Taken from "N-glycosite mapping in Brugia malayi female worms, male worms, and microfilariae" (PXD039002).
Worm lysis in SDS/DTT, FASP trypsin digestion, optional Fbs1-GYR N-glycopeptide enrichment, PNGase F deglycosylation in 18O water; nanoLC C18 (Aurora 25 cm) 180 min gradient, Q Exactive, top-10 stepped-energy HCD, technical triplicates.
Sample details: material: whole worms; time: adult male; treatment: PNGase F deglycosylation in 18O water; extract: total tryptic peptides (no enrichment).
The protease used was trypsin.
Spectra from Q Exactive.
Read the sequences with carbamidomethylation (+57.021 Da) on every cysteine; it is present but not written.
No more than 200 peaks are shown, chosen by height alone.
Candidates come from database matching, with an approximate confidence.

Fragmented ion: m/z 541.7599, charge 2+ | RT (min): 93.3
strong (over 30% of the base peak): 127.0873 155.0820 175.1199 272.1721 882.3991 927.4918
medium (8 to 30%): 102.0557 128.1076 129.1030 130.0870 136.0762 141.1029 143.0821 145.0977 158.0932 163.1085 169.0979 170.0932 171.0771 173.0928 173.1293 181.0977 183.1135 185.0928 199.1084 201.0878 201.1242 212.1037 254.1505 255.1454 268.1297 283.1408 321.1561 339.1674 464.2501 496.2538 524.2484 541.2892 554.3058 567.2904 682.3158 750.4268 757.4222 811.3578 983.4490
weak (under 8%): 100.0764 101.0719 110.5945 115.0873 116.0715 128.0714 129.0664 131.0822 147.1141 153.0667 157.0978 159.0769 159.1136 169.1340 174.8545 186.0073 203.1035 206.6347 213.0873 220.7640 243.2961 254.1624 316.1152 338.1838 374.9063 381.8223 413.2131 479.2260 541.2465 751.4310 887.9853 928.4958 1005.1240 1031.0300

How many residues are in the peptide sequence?
It contains 10 residues.

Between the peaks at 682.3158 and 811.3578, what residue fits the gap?
Subtraction gives 129.0420, which matches the residue mass of glutamate (E) (129.0426).

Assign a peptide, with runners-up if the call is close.
VTAEDAGTYR
Reliability: high

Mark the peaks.
102.0557 = immonium E; 136.0762 = immonium Y; 158.0932 = y1-NH3; 173.1293 = a2; 175.1199 = y1; 183.1135 = b2-H2O; 201.1242 = b2; 254.1505 = b3-H2O; 316.1152 = AED internal; 321.1561 = y2-NH3; 338.1838 = y2; 479.2260 = y4-NH3; 496.2538 = y4; 567.2904 = y5; 682.3158 = y6; 811.3578 = y7; 882.3991 = y8; 983.4490 = y9

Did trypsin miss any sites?
No, none.

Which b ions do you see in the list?
b2.

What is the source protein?
Immunoglobulin I-set domain containing protein (Bm2092, A0A4E9FFJ6), residues 3310 to 3319 (shared; other genes: 1).